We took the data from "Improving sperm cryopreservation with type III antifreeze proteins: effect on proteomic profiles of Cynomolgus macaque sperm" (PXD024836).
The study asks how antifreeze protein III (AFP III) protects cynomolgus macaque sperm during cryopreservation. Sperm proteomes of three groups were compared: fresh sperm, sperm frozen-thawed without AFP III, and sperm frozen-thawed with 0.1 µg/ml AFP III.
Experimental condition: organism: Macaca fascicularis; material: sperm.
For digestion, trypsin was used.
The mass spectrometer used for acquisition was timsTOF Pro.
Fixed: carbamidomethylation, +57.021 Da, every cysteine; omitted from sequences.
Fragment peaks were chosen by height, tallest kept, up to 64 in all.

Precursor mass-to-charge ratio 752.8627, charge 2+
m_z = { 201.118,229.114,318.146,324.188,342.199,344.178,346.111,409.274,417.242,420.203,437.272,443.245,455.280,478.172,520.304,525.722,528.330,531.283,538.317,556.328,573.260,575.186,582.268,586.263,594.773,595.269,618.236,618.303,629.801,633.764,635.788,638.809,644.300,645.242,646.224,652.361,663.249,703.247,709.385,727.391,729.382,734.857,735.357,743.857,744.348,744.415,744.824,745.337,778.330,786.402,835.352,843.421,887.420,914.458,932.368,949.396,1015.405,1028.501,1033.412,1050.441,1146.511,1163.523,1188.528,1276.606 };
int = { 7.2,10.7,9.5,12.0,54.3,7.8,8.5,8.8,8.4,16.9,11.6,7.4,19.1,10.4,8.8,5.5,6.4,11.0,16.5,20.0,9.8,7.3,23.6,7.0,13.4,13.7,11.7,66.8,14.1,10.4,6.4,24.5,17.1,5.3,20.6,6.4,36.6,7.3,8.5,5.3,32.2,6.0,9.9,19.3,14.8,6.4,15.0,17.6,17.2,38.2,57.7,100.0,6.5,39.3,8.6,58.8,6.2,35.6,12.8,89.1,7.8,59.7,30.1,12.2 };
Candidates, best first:
1) EVILTNGCPTGESK 0.99
Modified residues: only the fixed ones
Molecular formula: C62H105N17O24S
Calculated mass: 1503.7239 Da
Precursor error: -8.7 ppm
Intensity explained: 54%
Measured neutral mass: 1503.711 Da
Residues whose order the peaks leave open: E1-V2, P9-T10, G11-K14
Peak annotations: a2 = 201.118; b2 = 229.114; b3-18 = 324.188; b3 = 342.199; y4 = 420.203; b4-18 = 437.272; b4 = 455.280; y10^2 = 525.722; a5 = 528.330; b5-18 = 538.317; b5 = 556.328; y11-18^2 = 573.260; y11^2 = 582.268; y6 = 618.303; y12-18^2 = 629.801; y12^2 = 638.809; b6-18 = 652.361; b7-18 = 709.385; b7 = 727.391; prec-18^2 = 743.857; prec-17^2 = 744.348; y7 = 778.330; y8 = 835.352; b8 = 887.420; y9-17 = 932.368; y9 = 949.396; y10-17 = 1033.412; y10 = 1050.441; y11 = 1163.523; y12 = 1276.606